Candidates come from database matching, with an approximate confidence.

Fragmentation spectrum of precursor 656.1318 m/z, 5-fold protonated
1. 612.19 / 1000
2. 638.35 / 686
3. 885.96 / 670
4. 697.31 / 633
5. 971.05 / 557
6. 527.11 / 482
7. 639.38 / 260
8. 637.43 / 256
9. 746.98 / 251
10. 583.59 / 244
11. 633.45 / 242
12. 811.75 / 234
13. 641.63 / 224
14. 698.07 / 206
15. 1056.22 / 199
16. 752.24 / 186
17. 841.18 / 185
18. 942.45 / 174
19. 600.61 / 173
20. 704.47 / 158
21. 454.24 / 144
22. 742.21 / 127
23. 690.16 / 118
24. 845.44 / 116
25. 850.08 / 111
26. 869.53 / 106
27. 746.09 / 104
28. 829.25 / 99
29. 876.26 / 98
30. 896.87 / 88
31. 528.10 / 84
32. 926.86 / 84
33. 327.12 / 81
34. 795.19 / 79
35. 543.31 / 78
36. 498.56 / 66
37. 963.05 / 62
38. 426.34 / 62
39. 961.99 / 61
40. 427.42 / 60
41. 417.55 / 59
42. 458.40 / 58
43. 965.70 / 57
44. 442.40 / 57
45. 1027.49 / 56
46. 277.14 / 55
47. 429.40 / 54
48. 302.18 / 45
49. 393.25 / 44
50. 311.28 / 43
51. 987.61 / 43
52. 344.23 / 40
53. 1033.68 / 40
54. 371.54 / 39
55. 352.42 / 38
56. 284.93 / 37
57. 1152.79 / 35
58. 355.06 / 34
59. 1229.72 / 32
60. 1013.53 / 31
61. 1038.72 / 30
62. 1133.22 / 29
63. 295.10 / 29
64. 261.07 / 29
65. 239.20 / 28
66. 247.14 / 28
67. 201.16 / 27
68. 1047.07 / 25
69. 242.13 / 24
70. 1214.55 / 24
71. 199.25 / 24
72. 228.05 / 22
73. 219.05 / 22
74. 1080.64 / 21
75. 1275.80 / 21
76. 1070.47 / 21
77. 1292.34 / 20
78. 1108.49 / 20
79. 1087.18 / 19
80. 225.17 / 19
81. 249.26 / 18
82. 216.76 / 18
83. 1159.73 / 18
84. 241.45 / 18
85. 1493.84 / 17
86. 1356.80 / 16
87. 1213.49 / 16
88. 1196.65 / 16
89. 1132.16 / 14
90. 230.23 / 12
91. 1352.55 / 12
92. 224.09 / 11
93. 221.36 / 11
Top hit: SHGDLIK[+8.0142]DFEDINYDLGIGLGVYDIHSPR[+10.0083]
Match confidence: 0.99
Elemental formula: C134[13C]12H220N32[15N]6O47; Calculated mass: 3275.6218 Da; Mass error: +0.3 ppm; Matched intensity: 48%; Cleavages seen: 11 of 28
Fragment assignments: 199.25 = b4 2+; 225.17 = b2; 527.11 = y9 2+; 612.19 = y11 2+; 633.45 = b11 2+; 690.16 = b12 2+; 697.31 = y13 2+; 704.47 = b19 3+; 742.21 = b20 3+ or b7-NH3; 746.98 = b13 2+ or y20-H2O 3+; 811.75 = y15 2+; 885.96 = b15 2+; 942.45 = b16 2+; 961.99 = b17-H2O 2+; 971.05 = b17 2+; 1027.49 = b18 2+; 1056.22 = b19 2+

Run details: Species sampled: Staphylococcus aureus subsp. aureus str. Newman. Sample conditions: strain: Newman; material: cells; medium: chemically defined medium without methionine; treatment: methionine addition after methionine deprivation; dose: 10 mM methionine. Protein cleavage by trypsin. Fragment m/z values are accurate only to about 0.5.